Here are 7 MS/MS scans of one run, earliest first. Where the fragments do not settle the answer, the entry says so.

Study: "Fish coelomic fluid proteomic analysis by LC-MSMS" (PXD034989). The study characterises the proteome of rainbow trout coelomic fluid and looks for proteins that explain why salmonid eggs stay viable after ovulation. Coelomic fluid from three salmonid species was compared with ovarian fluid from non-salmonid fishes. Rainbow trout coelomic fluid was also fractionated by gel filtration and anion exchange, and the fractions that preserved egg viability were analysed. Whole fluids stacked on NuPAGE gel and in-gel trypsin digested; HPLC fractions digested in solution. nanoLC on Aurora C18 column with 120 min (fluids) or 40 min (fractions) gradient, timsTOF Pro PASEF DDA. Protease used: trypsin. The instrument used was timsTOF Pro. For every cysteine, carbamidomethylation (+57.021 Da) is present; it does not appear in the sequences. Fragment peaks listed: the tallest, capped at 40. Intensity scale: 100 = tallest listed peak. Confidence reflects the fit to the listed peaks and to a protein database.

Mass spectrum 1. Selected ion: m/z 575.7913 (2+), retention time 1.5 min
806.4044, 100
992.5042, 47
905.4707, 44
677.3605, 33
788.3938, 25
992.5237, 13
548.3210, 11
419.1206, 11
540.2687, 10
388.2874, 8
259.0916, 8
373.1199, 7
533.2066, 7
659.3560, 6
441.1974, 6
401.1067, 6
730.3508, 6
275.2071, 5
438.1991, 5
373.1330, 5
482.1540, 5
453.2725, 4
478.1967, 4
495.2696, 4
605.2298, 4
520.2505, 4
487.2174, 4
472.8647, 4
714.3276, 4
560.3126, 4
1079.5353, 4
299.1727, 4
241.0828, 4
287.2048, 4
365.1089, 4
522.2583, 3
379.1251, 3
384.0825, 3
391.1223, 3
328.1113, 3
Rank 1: ASSVEECIKK (99%)
Modified residues: only the fixed ones
Precursor error: -1.7 ppm
Share of listed intensity explained: 72%
Ion assignments:
ion	m/z
internal EE-H2O	241.0828
internal EE	259.0916
y2	275.2071
y3	388.2874
internal EEC	419.1206
y9++	540.2687
y4	548.3210
y5-H2O	659.3560
y5	677.3605
y6-H2O	788.3938
y6	806.4044
y7	905.4707
y8	992.5042
y9	1079.5353

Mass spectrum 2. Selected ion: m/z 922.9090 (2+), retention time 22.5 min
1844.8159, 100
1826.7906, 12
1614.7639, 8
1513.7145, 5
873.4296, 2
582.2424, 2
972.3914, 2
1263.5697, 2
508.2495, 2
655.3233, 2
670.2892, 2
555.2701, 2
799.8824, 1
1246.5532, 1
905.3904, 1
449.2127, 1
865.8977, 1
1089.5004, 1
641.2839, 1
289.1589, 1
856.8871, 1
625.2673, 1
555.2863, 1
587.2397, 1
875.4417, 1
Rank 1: DDTHLSSTDFATQHNR (90%)
Modified residues: none
Precursor error: -2.7 ppm
Share of listed intensity explained: 82%
Ion assignments:
ion	m/z
y2	289.1589
b5	582.2424
y5	655.3233
y15-NH3++	856.8871
y7	873.4296
b9	972.3914
y9	1089.5004
y11-NH3	1246.5532
y11	1263.5697
y13	1513.7145
y14	1614.7639
precursor	1844.8159

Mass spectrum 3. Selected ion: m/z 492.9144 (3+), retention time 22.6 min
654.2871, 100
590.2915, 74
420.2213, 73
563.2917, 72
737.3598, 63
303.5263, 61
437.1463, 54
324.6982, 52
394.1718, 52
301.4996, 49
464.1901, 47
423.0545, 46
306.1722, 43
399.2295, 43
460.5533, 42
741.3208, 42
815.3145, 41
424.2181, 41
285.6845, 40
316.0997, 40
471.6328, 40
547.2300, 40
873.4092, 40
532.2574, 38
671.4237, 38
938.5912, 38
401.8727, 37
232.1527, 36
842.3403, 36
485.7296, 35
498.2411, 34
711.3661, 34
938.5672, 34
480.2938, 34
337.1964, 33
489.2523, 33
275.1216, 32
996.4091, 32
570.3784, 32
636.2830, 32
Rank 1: LKHEPAFSM[+15.9949]WSK (60%) / none of these (40%)
Ion assignments:
ion	m/z
y3	420.2213
y5-CH4SO	590.2915
y5-H2O	636.2830
y5	654.2871
y6-CH4SO	737.3598

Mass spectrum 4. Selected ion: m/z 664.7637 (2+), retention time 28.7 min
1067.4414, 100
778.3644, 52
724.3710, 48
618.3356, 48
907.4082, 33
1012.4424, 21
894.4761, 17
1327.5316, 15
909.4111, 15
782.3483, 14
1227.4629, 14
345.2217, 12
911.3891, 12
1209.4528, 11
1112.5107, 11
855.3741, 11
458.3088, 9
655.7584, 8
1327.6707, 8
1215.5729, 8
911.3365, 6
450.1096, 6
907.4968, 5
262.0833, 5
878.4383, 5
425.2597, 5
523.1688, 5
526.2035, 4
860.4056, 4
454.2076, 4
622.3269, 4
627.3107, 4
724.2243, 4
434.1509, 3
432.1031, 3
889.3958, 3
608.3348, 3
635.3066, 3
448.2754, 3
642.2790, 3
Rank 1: TCCECCLLGR (99%)
Modified residues: only the fixed ones
Precursor error: -1.0 ppm
Share of listed intensity explained: 56%
Ion assignments:
ion	m/z
b2	262.0833
y3	345.2217
internal CCL	434.1509
internal CCE	450.1096
y7++	454.2076
y4	458.3088
y5	618.3356
precursor-H2O++	655.7584
y6	778.3644
y7-H2O	889.3958
y7	907.4082
y8	1067.4414
y9-H2O	1209.4528
y9	1227.4629

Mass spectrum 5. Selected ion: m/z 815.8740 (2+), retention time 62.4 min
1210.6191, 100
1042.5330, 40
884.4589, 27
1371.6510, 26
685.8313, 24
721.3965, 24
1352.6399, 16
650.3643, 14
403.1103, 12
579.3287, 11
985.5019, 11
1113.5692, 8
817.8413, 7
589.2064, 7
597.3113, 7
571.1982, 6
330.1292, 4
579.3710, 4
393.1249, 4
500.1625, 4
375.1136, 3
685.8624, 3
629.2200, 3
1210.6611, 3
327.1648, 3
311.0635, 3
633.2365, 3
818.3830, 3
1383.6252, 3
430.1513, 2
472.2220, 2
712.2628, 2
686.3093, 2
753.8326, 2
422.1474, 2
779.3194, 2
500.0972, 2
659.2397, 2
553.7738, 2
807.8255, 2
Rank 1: EMCPAGTYAAGFSLR (99%)
Modified residues: only the fixed ones
Precursor error: +3.4 ppm
Share of listed intensity explained: 78%
Ion assignments:
ion	m/z
internal PAGT	327.1648
a3	393.1249
b3-H2O	403.1103
b4-H2O	500.1625
b5-H2O	571.1982
y5	579.3287
b5	589.2064
y12-NH3++	597.3113
y6	650.3643
y13++	685.8313
y7	721.3965
y8	884.4589
y9	985.5019
y10	1042.5330
y11	1113.5692
y12	1210.6191
y13-H2O	1352.6399

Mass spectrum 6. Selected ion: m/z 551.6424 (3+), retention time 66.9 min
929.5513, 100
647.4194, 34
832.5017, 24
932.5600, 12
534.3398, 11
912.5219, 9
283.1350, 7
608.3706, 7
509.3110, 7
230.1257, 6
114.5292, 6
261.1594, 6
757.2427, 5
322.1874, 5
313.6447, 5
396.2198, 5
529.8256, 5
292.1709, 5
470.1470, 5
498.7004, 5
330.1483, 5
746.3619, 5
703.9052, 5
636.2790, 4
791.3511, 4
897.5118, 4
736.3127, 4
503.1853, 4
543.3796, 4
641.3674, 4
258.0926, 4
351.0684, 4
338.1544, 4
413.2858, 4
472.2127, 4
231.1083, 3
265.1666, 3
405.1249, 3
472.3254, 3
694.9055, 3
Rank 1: FTSPYKPGQILVFR (90%)
Modified residues: none
Precursor error: -2.0 ppm
Share of listed intensity explained: 57%
Ion assignments:
ion	m/z
b2-H2O	231.1083
y2	322.1874
internal PGQI	396.2198
y4	534.3398
internal PGQILV	608.3706
y5	647.4194
y7	832.5017
y8-NH3	912.5219
y8	929.5513

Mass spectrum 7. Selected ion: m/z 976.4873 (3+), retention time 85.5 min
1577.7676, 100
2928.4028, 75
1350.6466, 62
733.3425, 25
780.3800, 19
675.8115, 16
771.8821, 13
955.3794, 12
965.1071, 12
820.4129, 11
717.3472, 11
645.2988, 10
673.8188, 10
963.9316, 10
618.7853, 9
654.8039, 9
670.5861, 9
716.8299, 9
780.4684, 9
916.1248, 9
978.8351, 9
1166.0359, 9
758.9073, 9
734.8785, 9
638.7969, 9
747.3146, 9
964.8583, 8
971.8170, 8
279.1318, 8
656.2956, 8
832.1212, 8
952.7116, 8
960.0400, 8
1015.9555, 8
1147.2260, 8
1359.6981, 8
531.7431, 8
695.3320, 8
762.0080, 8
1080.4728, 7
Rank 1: SDKTDATM[+15.9949]TILDVGLPTGFEVEESDLK (60%) / none of these (40%)
Ion assignments:
ion	m/z
b10-H2O++	531.7431
y11-NH3++	618.7853
b12++	654.8039
y12++	675.8115
b13-H2O++	695.3320
b15-H2O++	780.3800
b10	1080.4728
y12	1350.6466
b15	1577.7676